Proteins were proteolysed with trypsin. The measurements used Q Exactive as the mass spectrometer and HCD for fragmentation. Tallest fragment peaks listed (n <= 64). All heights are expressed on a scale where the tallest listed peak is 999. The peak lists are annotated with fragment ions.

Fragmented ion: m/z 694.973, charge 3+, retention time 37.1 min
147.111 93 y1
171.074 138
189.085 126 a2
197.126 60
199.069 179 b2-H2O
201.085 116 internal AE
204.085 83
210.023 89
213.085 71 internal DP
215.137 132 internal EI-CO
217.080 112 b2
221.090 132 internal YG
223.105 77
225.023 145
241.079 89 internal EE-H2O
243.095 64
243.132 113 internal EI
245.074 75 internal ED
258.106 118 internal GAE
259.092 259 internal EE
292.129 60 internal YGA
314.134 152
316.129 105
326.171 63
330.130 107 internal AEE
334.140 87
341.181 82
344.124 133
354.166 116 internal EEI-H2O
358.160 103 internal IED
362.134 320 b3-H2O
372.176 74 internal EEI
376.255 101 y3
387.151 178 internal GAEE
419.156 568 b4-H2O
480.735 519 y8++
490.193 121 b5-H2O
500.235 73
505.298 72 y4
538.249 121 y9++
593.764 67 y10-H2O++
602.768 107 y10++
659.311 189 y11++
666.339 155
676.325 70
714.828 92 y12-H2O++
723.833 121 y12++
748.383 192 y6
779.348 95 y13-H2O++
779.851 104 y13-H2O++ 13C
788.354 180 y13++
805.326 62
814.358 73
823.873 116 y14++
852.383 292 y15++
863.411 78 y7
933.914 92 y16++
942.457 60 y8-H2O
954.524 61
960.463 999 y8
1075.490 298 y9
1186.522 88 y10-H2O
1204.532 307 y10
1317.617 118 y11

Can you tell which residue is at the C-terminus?
That is lysine (K).

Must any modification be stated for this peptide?
No reportable modification.

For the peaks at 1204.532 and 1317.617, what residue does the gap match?
A gap of 113.085 fits leucine or isoleucine (L/I), residue mass 113.084.

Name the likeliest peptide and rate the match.
ESYGAEEIEDPDNEETKK
Conf.: 99%

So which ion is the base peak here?
m/z 960.463 is identified as y8, representing the last 8 residues (PDNEETKK), charge 1+.